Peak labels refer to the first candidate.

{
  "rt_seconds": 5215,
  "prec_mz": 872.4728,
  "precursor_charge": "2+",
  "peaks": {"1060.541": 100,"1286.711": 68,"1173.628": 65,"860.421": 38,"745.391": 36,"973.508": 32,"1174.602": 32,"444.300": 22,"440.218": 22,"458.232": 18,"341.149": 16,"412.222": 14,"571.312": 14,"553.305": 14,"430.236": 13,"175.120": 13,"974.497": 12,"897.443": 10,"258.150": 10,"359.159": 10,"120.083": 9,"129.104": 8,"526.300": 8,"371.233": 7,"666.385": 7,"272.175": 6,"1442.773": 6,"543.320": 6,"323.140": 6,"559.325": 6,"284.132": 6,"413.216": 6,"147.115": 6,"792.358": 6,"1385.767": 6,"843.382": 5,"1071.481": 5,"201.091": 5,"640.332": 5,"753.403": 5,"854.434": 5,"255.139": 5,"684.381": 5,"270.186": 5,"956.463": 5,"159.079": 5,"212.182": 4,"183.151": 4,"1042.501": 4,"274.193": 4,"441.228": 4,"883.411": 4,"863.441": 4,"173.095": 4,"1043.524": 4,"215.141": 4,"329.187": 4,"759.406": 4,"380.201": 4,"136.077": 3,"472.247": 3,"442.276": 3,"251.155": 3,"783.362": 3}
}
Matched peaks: {"175.120": "y1 +R", "274.193": "y2 +V", "444.300": "y4 +GI", "559.325": "y5 +D", "745.391": "y7 +GE", "860.421": "y8 +D", "973.508": "y9 +I", "1060.541": "y10 +S", "1173.628": "y11 +L", "1286.711": "y12 +L", "1385.767": "y13 +V", "1442.773": "y14 +G", "201.091": "b2 +EA", "359.159": "b4 +TG", "458.232": "b5 +V", "571.312": "b6 +L", "843.382": "y8-NH3", "956.463": "y9-NH3", "1043.524": "y10-NH3", "684.381": "y13-H2O^2", "284.132": "b3-H2O", "341.149": "b4-H2O", "440.218": "b5-H2O", "553.305": "b6-H2O", "666.385": "b7-H2O", "173.095": "a2", "430.236": "a5", "543.320": "a6", "159.079": "internal-TG", "258.150": "internal-TGV", "270.186": "internal-GVL", "329.187": "internal-ATGV", "371.233": "internal-TGVL"}
Peptide: EATGVLLSIDGEDGIVR
Estimated confidence: very strong
Calculated monoisotopic mass: 1742.9050 Da
Intensity explained: 74%
Organism: Homo sapiens
Precursor neutral mass: 1742.931 Da

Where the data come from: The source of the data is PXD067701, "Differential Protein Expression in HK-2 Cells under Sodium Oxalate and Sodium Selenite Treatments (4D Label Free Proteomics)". The material is from Homo sapiens. The sample: strain: HK-2; material: cells; treatment: sodium oxalate. Cleaved with trypsin. The instrument was Q Exactive, and the fragmentation method was HCD.